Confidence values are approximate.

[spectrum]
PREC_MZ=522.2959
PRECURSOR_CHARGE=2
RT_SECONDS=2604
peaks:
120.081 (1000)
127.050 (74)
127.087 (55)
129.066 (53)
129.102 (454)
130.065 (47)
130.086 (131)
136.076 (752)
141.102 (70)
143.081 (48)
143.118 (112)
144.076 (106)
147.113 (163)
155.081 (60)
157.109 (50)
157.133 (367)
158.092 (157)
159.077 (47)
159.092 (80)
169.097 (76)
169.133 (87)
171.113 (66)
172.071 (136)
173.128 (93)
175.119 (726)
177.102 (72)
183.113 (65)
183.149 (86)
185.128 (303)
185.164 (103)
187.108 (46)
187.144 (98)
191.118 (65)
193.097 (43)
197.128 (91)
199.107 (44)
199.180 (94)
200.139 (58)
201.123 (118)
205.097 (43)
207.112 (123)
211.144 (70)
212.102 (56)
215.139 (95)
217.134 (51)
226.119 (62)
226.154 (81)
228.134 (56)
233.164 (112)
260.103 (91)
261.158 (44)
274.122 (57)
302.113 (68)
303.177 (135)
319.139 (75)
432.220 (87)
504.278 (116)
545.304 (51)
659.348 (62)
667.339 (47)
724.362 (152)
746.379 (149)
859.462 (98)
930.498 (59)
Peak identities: 157.109: y(1)-H2O | 157.133: a(2) | 158.092: y(1)-NH3 | 175.119: y(1) | 185.128: b(2) | 303.177: y(3) | 432.220: y(4) | 545.304: y(5) | 659.348: y(6) | 746.379: y(7) | 859.462: y(8) | 930.498: y(9)
Suggested sequence: IALSNLEAGR
Estimated confidence: confident, 99%
Chemical formula: C44H78N14O15
Theoretical neutral mass: 1042.5771 Da
Precursor mass error: +0.1 ppm
Intensity explained: 27%
Backbone bonds with an ion: 8 of 9
Observed mass: 1042.577 Da
Residues whose order the peaks leave open: A8-G9

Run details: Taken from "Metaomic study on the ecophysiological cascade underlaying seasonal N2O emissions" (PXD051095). Experimental condition: organism: wastewater treatment plant microbial community; extract: total protein, tryptic peptides. Protease used: trypsin. MS/MS on Q Exactive Plus, fragmentation by HCD.